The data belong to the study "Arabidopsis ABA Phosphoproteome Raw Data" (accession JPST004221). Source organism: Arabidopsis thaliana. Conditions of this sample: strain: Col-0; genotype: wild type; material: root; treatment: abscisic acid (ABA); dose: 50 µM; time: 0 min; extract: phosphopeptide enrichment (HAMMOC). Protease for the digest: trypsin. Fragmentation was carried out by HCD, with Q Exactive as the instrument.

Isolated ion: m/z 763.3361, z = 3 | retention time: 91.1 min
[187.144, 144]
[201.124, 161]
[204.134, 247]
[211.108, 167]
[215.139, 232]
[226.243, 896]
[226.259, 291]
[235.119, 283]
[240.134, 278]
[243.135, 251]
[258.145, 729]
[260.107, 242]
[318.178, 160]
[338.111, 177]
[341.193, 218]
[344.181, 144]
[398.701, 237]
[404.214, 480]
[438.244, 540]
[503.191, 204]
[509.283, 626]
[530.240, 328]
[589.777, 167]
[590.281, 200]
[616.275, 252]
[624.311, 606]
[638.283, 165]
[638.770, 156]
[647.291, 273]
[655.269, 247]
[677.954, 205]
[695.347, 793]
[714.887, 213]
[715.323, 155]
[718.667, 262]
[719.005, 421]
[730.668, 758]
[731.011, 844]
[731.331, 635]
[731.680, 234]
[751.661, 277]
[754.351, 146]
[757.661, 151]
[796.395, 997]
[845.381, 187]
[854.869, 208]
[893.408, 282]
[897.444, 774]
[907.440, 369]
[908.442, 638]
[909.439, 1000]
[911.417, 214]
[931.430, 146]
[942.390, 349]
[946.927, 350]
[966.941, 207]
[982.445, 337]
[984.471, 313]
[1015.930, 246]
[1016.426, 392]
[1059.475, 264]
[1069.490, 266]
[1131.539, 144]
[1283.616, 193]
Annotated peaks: {"204.134": "y2 +GK", "341.193": "y3 +H", "438.244": "y4 +P", "509.283": "y5 +A", "624.311": "y6 +D", "695.347": "y7 +A", "796.395": "y8 +T", "398.701": "y8++", "897.444": "y9 +T", "984.471": "y10 +S", "1131.539": "y11 +F", "942.390": "y17++", "1015.930": "y18++ +F", "258.145": "b3 +SGI", "893.408": "y17-H3PO4++", "966.941": "y18-H3PO4++", "240.134": "b3-H2O", "1059.475": "b10-H3PO4", "530.240": "b10-H3PO4++", "647.291": "b12-H3PO4++", "730.668": "parent-H3PO4+++", "757.661": "parent-NH3+++", "235.119": "int. PH", "318.178": "int. GIF", "1016.426": "y18++ iso1"}
Best match: SGIFPHFGS(ph)M(ox)FSTTADAPHGK, confident
Monoisotopic mass: 2286.9769 Da; Backbone bonds with an ion: 12 of 20; Species: Arabidopsis thaliana